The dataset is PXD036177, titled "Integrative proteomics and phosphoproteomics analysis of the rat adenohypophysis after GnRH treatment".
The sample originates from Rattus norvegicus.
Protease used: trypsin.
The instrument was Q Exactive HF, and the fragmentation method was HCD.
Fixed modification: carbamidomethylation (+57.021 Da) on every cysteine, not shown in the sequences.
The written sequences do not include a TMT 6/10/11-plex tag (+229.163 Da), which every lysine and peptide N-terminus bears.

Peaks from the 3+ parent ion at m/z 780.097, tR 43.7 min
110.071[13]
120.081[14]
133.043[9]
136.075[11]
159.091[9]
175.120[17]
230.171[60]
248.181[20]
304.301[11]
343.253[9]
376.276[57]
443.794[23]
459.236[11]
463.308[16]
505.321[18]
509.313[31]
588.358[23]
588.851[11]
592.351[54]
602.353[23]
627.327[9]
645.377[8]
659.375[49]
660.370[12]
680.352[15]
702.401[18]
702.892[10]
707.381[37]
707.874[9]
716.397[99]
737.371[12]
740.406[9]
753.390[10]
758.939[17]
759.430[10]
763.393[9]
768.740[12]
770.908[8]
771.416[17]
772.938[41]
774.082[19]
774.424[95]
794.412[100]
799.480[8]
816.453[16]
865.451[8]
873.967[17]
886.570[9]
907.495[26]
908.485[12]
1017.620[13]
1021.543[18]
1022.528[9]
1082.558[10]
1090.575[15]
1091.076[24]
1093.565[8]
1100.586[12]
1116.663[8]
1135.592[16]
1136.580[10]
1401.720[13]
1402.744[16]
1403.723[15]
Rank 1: KLGEMWNNLSDSEK, 99%
Formula: C94[13C]12H171N22[15N]3O31S
Monoisotopic mass: 2337.2607 Da
Matched intensity: 62%
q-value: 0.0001
Peak identities:
110.071[13] ?
120.081[14] ?
133.043[9] ?
136.075[11] ?
159.091[9] imm. W
175.120[17] ?
230.171[60] cleaved tag
248.181[20] ?
304.301[11] ?
343.253[9] ?
376.276[57] y(1)
443.794[23] b(4)++
459.236[11] ?
463.308[16] ?
505.321[18] y(2)
509.313[31] b(5)++
588.358[23] ?
588.851[11] ?
592.351[54] y(3)
602.353[23] b(6)++
627.327[9] ?
645.377[8] ?
659.375[49] b(7)++
660.370[12] ?
680.352[15] ?
702.401[18] ?
702.892[10] ?
707.381[37] y(4)
707.874[9] ?
716.397[99] b(8)++
737.371[12] ?
740.406[9] ?
753.390[10] ?
758.939[17] ?
759.430[10] ?
763.393[9] ?
768.740[12] ?
770.908[8] ?
771.416[17] ?
772.938[41] b(9)++
774.082[19] ?
774.424[95] parent-NH3+++
794.412[100] y(5)
799.480[8] ?
816.453[16] b(10)++
865.451[8] b(11)-NH3++
873.967[17] b(11)++
886.570[9] b(4)
907.495[26] y(6)
908.485[12] b(12)-H2O++
1017.620[13] b(5)
1021.543[18] y(7)
1022.528[9] ?
1082.558[10] ?
1090.575[15] ?
1091.076[24] ?
1093.565[8] ?
1100.586[12] ?
1116.663[8] ?
1135.592[16] y(8)
1136.580[10] ?
1401.720[13] ?
1402.744[16] ?
1403.723[15] ?